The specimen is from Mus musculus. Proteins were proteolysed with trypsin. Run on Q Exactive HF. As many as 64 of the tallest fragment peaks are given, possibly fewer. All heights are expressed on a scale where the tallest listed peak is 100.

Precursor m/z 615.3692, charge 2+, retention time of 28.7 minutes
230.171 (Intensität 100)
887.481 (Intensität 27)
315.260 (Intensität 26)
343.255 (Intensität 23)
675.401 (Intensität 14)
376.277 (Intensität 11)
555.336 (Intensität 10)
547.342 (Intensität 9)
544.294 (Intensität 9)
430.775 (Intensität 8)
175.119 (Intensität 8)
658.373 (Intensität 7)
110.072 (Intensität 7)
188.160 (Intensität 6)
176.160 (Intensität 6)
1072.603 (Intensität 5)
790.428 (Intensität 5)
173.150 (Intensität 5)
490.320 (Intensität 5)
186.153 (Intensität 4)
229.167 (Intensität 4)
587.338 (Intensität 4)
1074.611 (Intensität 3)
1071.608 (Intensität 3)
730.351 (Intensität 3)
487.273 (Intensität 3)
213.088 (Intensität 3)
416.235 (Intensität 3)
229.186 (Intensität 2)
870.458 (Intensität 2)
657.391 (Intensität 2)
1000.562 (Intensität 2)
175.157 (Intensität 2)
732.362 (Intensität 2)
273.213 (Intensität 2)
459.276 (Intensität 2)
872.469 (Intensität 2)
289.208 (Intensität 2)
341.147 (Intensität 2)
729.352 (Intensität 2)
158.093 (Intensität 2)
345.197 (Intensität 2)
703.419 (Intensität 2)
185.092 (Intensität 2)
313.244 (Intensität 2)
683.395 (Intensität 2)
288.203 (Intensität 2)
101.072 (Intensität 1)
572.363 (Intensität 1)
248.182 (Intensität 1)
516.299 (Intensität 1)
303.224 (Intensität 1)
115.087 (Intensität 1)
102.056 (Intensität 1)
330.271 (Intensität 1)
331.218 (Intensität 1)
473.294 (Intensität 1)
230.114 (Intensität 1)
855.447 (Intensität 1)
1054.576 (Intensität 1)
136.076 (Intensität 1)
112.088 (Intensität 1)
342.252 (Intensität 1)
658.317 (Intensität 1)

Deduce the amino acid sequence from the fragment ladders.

The precursor appears at m/z 615.3692 with charge 2+; its neutral mass is 1228.724 Da.

For the y series, read from the C-terminus and start from water plus a proton (19.018):
y1 376.277: +357.259 = K(+229.16)
y2 490.320: +114.043 = N
y3 547.342: +57.022 = G
y4 675.401: +128.059 = Q
y5 790.428: +115.027 = D
y6 887.481: +97.053 = P
Remaining mass between the last y ion and MH+: 342.25 = L/I with the terminal +229.16

In the b series, reading runs from the N-terminus and begins at a proton (1.007):
b1 343.255: +342.248 = L/I with the terminal +229.16
b3 555.336: +212.081 = a gap consistent with D + P
b4 683.395: +128.059 = Q
Final b -> MH+ less water: 528.33 = a gap that this step does not resolve

Result: (tmt)-LPDQGNK(tmt), 1228.718 Da (calculated). The mass differences alone cannot distinguish L from I.

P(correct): 0.99
Annotation: 230.171 is intact tag | 887.481 is y(6) | 315.260 is a(1) | 343.255 is b(1) | 675.401 is y(4) | 376.277 is y(1) | 555.336 is b(3) | 547.342 is y(3) | 658.373 is y(4)-NH3 | 790.428 is y(5) | 490.320 is y(2) | 870.458 is y(6)-NH3 | 657.391 is y(4)-H2O | 341.147 is int PDQ | 683.395 is b(4) | 101.072 is imm Q | 473.294 is y(2)-NH3